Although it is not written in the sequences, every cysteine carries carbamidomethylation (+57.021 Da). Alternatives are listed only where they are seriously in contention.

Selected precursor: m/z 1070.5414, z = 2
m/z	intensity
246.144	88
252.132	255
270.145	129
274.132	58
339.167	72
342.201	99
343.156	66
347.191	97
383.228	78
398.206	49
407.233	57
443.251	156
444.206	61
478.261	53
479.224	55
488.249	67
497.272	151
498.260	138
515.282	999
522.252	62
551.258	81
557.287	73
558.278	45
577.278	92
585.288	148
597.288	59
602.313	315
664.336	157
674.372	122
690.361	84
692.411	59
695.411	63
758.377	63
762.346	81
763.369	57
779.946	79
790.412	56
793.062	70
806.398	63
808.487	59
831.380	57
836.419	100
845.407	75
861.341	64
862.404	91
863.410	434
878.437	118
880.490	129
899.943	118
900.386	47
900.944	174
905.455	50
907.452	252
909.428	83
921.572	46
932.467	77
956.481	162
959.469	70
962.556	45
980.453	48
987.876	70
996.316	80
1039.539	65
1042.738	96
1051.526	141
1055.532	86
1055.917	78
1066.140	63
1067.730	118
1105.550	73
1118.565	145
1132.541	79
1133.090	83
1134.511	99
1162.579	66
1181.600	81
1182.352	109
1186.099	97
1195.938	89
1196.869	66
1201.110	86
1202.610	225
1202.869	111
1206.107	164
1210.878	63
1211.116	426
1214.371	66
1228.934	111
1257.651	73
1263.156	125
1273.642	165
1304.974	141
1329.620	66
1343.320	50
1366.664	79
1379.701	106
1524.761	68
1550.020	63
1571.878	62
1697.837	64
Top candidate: DLITN(deam)GFTPNWSTYAALVR
Estimated probability: 0.35
Also possible: DLITNGFTPN(deam)WSTYAALVR, probability 0.30
These differ only in where the modification sits.
Peak identities for the first candidate:
b3+	342.20
b4+	443.25
b5+	558.28
b6-H2O+	597.29
y6+	692.41
b8-H2O+	845.41
b8+	863.41
y8+	880.49
y16++	899.94
y17++	956.48
b12-H2O+	1329.62
y15+	1697.84

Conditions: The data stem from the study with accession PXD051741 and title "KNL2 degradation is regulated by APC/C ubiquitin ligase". Organism of origin: Arabidopsis thaliana. Recorded for this sample: extract: IgG bead affinity purification, in-gel tryptic digest. Digestion enzyme: trypsin. Source instrument: maXis.